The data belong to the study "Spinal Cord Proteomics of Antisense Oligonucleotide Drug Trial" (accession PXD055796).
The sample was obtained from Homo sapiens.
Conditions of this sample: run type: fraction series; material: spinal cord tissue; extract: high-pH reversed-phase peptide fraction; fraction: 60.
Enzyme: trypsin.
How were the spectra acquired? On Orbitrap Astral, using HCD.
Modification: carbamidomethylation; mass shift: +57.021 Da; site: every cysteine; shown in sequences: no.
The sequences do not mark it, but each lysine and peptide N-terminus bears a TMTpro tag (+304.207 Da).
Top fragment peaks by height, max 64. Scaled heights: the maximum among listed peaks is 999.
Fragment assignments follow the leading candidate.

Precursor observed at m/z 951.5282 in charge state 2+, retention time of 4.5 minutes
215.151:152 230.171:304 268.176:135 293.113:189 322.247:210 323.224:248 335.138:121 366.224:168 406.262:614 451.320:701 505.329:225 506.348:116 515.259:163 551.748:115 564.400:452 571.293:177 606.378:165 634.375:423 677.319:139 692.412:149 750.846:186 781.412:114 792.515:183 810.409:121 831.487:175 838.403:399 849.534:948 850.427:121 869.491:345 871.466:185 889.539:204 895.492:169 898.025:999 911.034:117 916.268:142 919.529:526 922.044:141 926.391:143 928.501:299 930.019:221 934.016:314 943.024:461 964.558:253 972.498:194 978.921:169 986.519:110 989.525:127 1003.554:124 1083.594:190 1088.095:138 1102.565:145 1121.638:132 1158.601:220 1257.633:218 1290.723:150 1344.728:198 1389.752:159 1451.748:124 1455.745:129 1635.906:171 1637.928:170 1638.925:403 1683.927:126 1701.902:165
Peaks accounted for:
| m/z | ion |
|---|---|
| 406.262 | b1 |
| 451.320 | y1 |
| 505.329 | b2 |
| 564.400 | y2 |
| 606.378 | a3 |
| 634.375 | b3 |
| 781.412 | b4 |
| 792.515 | y4 |
| 849.534 | y5 |
| 919.529 | parent-CH4SO^2+ |
| 943.024 | parent-NH3^2+ |
| 964.558 | y6 |
| 989.525 | b6-CH4SO |
| 1121.638 | y7 |
| 1451.748 | b10 |
First choice: TVEM(ox)R(cit)DGEVIK, probability 0.90
PTMs: oxidation on M4 and citrullination on R5; Calculated monoisotopic mass: 1901.0425 Da; Mass error: -0.3 ppm; Explained intensity: 36%; Backbone bonds with an ion: 9 of 10; Protein: Glial fibrillary acidic protein (GFAP, P14136); Protein's organism: Homo sapiens; Measured neutral mass: 1901.042 Da